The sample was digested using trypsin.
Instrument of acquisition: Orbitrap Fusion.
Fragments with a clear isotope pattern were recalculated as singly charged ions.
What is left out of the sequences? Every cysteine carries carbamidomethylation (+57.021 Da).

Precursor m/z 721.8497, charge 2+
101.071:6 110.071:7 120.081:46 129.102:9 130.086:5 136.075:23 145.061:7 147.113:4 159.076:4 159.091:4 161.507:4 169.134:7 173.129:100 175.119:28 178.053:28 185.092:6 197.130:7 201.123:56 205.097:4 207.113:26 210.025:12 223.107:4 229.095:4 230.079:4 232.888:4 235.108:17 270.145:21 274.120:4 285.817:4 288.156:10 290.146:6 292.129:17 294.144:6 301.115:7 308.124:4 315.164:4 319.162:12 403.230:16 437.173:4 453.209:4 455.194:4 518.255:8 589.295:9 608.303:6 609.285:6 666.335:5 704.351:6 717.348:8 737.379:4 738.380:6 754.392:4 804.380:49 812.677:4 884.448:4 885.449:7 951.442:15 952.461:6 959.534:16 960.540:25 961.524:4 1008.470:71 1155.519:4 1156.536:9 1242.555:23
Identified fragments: immonium Q = 101.07 | immonium F = 120.08 | a2 = 173.13 | y1 = 175.12 | b2 = 201.12 | internal FG = 205.10 | internal SF-28 = 207.11 | internal SF = 235.11 | b3-18 = 270.15 | internal SFG-18 = 274.12 | b3 = 288.16 | y2 = 290.15 | internal SFG = 292.13 | y3 = 403.23 | y4 = 518.26 | y5 = 589.30 | y6 = 717.35 | y7 = 804.38 | y8 = 951.44 | y9 = 1008.47 | y11 = 1242.56
Top hit: SLSFGFSQADIDR
ID confidence: very high, 99%
Chemical formula: C63H95N17O22; Error: +0.8 ppm; Share of listed intensity explained: 64%; Bonds covered: 11 of 12; Order not fixed by the main ion series: S1-L2